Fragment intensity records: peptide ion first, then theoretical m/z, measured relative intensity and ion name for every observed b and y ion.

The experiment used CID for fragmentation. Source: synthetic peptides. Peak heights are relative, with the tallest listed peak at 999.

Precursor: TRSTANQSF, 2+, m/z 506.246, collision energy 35
166.086 200 y1
253.118 360 y2
258.156 50 b2
259.140 10 b5^2
345.188 30 b3
380.191 80 b7^2
381.177 90 y3
423.707 999 b8^2
446.236 50 b4
455.723 70 y8^2
495.220 160 y4
517.273 190 b5
566.257 50 y5
631.316 150 b6
667.305 20 y6
754.337 130 y7
759.374 709 b7
846.406 430 b8

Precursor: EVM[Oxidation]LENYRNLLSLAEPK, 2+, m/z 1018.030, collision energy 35
444.245 59 y4
644.361 118 y6
757.445 59 y7
830.457 59 y14^2
903.975 118 y15^2
953.509 294 y16^2
984.572 59 y9
1391.699 235 b11
1417.780 59 y12
1478.731 59 b12
1591.815 118 b13
1662.852 176 b14
1791.895 999 b15

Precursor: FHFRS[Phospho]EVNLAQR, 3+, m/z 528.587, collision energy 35
175.119 32 y1
187.611 16 y3^2
244.153 16 y4^2
285.135 317 b2
294.656 48 b4^2
301.174 16 y5^2
303.178 79 y2
350.709 32 y6^2
374.215 270 y3
378.155 16 b5^2
415.230 79 y7^2
432.203 48 b3
442.676 333 b6^2
487.299 254 y4
492.210 397 b7^2
498.729 79 y8^2
549.232 254 b8^2
576.780 32 y9^2
588.304 32 b4
601.342 999 y5
605.774 190 b9^2
641.292 143 b10^2
650.314 714 y10^2
700.410 79 y6
718.843 32 y11^2
829.453 79 y7
983.414 32 b7

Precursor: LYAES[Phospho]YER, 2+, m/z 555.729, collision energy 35
175.119 150 y1
277.155 380 b2
304.162 60 y2
317.615 20 y4^2
348.192 120 b3
382.137 70 y5^2
417.655 130 y6^2
467.225 120 y3
477.234 140 b4
499.187 220 y7^2
634.223 160 y4
763.266 140 y5
807.296 10 b6
834.303 999 y6
936.339 30 b7
997.366 70 y7

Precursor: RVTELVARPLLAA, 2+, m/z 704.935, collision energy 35
256.177 20 b2
274.176 41 y3
349.713 41 b6^2
357.224 41 b3
385.232 20 b7^2
462.305 41 y9^2
463.283 326 b8^2
484.313 204 y5
486.267 469 b4
511.809 82 b9^2
526.827 41 y10^2
568.351 224 b10^2
577.351 102 y11^2
599.351 265 b5
624.893 550 b11^2
626.885 469 y12^2
640.414 184 y6
660.411 571 b12^2
698.420 224 b6
711.451 122 y7
769.457 306 b7
810.520 285 y8
923.604 999 y9
925.558 204 b8
1052.646 143 y10
1135.695 41 b10
1153.694 469 y11
1252.762 489 y12

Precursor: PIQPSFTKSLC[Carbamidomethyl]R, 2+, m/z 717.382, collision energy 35
211.144 20 b2
335.150 10 y2
339.203 220 b3
436.255 20 b4
448.234 20 y3
499.758 30 y8^2
523.287 70 b5
535.266 90 y4
548.284 100 y9^2
612.314 140 y10^2
630.326 20 b11^2
663.361 80 y5
668.856 90 y11^2
670.356 20 b6
764.408 80 y6
899.499 20 b8
911.477 50 y7
998.509 60 y8
1095.562 999 y9
1099.615 10 b10
1223.620 70 y10
1259.645 10 b11

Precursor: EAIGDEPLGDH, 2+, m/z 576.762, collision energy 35
201.087 100 b2
269.635 30 y5^2
271.104 30 y2
314.171 80 b3
328.125 160 y3
334.156 30 y6^2
371.193 50 b4
391.669 30 y7^2
420.180 60 y8^2
441.209 70 y4
476.722 789 y9^2
486.219 90 b5
512.241 390 y10^2
538.262 929 y5
615.262 100 b6
667.305 400 y6
712.315 10 b7
782.332 270 y7
825.399 20 b8
839.353 999 y8
882.420 10 b9
952.437 150 y9
997.447 20 b10
1023.474 50 y10

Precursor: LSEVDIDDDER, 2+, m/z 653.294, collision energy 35
201.123 139 b2
304.162 389 y2
325.125 28 y5^2
330.166 180 b3
381.667 14 y6^2
419.188 166 y3
429.234 208 b4
439.180 97 y7^2
488.715 83 y8^2
534.215 278 y4
544.261 389 b5
553.236 264 y9^2
596.752 180 y10^2
657.345 28 b6
762.326 375 y6
772.372 97 b7
877.353 999 y7
887.399 97 b8
976.422 361 y8
1002.426 139 b9
1105.464 153 y9
1131.469 69 b10
1192.496 69 y10